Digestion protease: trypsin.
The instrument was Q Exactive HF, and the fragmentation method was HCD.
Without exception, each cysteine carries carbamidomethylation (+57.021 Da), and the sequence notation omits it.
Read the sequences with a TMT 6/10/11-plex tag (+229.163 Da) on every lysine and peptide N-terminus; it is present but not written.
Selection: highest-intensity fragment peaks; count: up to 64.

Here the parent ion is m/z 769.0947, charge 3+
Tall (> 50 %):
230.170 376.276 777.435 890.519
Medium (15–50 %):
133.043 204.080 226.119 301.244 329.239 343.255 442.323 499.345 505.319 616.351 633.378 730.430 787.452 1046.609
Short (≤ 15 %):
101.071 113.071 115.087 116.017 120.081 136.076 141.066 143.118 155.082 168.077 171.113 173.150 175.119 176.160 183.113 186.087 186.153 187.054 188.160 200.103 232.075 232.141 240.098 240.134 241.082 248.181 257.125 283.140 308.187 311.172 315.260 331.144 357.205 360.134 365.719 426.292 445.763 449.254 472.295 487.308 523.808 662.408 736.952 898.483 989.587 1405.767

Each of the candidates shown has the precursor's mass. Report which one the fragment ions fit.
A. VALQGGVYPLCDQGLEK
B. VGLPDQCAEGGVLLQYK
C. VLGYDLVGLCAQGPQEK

C
The b and y ion matches total 3 for A, 3 for B and 14 for C.

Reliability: firm
Annotation: y1 +K at 376.276 | y2 +E at 505.319 | y3 +Q at 633.378 | y4 +P at 730.430 | y4++ at 365.719 | y5 +G at 787.452 | b1 +V at 329.239 | b2 +L at 442.323 | b3 +G at 499.345 | b4 +Y at 662.408 | b5 +D at 777.435 | b6 +L at 890.519 | b7 +V at 989.587 | b8 +G at 1046.609 | y2-H2O at 487.308 | y3-NH3 at 616.351 | y3-H2O++ at 308.187 | y4-NH3++ at 357.205 | y6-NH3 at 898.483 | y6-H2O++ at 449.254 | a1 at 301.244 | internal LG-CO at 143.118 | internal GP at 155.082 | internal LG at 171.113 | internal QG at 186.087 | internal AQ at 200.103 | internal CA-CO at 204.080 | internal PQ at 226.119 | internal CA at 232.075 | internal AQG at 257.125 | internal QGP at 283.140 | internal GLC at 331.144 | internal CAQ at 360.134 | Imm-Q at 101.071 | Imm-C(cam) at 133.043 | Imm-Y at 136.076 | whole tag at 230.170